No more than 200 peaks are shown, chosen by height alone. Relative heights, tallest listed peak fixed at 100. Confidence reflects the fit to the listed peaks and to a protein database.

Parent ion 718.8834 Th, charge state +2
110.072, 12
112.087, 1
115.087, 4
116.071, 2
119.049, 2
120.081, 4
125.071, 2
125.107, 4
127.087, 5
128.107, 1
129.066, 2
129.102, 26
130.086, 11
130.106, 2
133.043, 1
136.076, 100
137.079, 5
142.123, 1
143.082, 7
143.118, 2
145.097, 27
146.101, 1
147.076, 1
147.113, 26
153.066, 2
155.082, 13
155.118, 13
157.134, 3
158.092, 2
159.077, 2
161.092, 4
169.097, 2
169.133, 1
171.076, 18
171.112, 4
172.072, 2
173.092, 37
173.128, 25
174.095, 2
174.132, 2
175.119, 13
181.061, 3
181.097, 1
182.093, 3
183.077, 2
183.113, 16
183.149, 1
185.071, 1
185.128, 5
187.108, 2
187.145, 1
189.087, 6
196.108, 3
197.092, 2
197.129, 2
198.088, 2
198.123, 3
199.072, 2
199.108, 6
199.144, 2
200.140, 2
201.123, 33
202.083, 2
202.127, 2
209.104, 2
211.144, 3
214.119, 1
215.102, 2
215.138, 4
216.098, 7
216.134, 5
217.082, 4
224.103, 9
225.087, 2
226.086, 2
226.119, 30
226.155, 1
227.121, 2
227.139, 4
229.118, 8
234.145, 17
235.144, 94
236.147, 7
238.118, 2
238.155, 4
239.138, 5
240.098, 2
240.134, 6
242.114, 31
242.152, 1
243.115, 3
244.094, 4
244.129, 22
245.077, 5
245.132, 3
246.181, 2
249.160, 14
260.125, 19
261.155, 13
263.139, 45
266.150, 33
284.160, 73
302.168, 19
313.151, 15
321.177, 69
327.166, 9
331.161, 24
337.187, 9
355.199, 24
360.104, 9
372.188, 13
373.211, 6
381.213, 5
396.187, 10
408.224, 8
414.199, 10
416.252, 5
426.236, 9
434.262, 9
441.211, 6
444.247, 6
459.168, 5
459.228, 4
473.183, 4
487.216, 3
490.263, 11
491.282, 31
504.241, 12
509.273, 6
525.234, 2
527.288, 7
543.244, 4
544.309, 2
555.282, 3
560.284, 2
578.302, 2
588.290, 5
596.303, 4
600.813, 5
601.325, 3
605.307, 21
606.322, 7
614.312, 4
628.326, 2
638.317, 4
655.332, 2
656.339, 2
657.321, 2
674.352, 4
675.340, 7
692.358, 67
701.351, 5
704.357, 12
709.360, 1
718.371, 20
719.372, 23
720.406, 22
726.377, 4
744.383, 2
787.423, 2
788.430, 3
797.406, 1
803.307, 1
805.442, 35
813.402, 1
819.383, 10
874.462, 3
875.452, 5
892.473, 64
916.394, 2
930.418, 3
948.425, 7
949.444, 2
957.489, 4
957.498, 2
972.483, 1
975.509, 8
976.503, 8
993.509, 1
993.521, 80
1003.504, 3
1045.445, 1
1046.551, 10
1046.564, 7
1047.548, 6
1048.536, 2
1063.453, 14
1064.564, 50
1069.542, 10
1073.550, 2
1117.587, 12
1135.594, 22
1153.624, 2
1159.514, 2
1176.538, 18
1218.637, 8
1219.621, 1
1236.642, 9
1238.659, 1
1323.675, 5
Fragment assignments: y1 +K 147.113, y2 +S 234.145, y3 +S 321.177, y4 +I 434.262, y5 +G 491.282, y7 +SN 692.358, y8 +L 805.442, y9 +S 892.473, y10 +T 993.521, y11 +A 1064.564, y12 +A 1135.594, y13 +T 1236.642, y14 +S 1323.675, b2 +LS 201.123, b3 +T 302.168, b4 +A 373.211, b5 +A 444.247, b11 1003.504, y1-18 129.102, y1-17 130.086, y2-18 216.134, y4-18 416.252, y7-18 674.352, y9-18 874.462, y9-17 875.452, y10-18 975.509, y10-17 976.503, y11-18 1046.551, y12-18 1117.587, y13-18 1218.637, y13-17 1219.621, b2-18 183.113, b3-18 284.160, b4-18 355.199, b5-18 426.236, b6-18 527.288, b7-18 614.312, a2 173.128, AA-28 internal 115.087, AA internal 143.082, GI-28 internal 143.118, TA-28 internal 145.097, TA-18 internal 155.082, ST-28 internal 161.092, ST-18 internal 171.076, GI internal 171.112, NG internal 172.072, TA internal 173.092, ST internal 189.087, SN internal 202.083, TAA-18 internal 226.119, STA-18 internal 242.114, TAA internal 244.129, STA internal 260.125, STAA internal 331.161, LSNG internal 372.188, y1-18 13C 130.106, TA-28 internal 13C 146.101, TA internal 13C 174.095, a2 13C 174.132, b2 13C 202.127, TAA-18 internal 13C 227.121, STA-18 internal 13C 243.115, TAA internal 13C 245.132, y11-18 13C 1047.548
Putative peptide: LSTAATSLSNGISSK
Posterior probability: 99%
Elemental formula: C59H105N17O24
Bond coverage: 13 of 14
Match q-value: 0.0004
Source protein: Deoxyribodipyrimidine photo-lyase (LOC118282024, A0A9R0ETD8)
Residues: 62-76
Residues the ladder does not order: S9-N10

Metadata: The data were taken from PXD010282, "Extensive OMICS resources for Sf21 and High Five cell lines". The study's record names Spodoptera frugiperda and Trichoplusia ni. Sample conditions: strain: Sf21; material: cells; extract: tryptic peptides, high pH reversed-phase prefractionated; method: MaxQuant Andromeda peak list, HCD FTMS. Cleavage enzyme: trypsin. These are deconvoluted peaks, so an ion of higher charge, the precursor included, can appear at its 1+ m/z.